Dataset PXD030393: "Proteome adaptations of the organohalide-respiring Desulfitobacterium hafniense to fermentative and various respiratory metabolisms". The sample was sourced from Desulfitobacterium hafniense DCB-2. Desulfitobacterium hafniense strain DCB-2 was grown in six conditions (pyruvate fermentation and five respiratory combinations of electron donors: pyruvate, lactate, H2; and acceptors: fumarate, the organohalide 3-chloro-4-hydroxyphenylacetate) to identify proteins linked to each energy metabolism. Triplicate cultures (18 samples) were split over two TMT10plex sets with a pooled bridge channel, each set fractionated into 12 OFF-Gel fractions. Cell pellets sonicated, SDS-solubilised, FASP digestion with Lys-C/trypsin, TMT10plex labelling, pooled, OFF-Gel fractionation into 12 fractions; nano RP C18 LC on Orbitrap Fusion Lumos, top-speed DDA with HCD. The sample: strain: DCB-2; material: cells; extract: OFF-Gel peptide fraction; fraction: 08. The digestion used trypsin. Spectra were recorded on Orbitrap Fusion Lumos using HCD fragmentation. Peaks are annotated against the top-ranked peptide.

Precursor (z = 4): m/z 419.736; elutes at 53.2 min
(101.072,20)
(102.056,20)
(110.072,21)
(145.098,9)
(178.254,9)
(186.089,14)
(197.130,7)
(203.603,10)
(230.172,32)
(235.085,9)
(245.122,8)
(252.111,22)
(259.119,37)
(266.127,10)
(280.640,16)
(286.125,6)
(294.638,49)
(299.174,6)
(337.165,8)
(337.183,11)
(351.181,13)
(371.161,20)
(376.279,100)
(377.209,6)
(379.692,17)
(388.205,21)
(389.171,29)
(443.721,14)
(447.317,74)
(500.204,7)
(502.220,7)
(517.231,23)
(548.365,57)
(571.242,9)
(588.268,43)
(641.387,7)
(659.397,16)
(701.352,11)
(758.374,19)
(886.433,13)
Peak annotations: 376.279: y1 +K[+229.1629] | 447.317: y2 +A | 548.365: y3 +T | 252.111: b2 +NH | 389.171: b3 +H | 517.231: b4 +Q | 259.119: b4²⁺ | 588.268: b5 +A | 294.638: b5²⁺ | 701.352: b6 +L | 351.181: b6²⁺ | 758.374: b7 +G | 379.692: b7²⁺ | 886.433: b8 +Q | 443.721: b8²⁺ | 659.397: y4-H2O | 235.085: b2-NH3 | 371.161: b3-H2O | 500.204: b4-NH3 | 571.242: b5-NH3 | 286.125: b5-NH3²⁺ | 186.089: internal GQ | 266.127: internal HQ | 299.174: internal LGQ | 337.165: internal HQA | 101.072: imm(Q) | 102.056: imm(E) | 110.072: imm(H) | 230.172: whole tag
Best match: NHHQALGQLETAK[+229.1629]
P(correct): 99%
Calculated mass: 1674.9005 Da
Explained intensity: 87%
Backbone bonds with an ion: 10 of 12
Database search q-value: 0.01
Taxon: Desulfitobacterium hafniense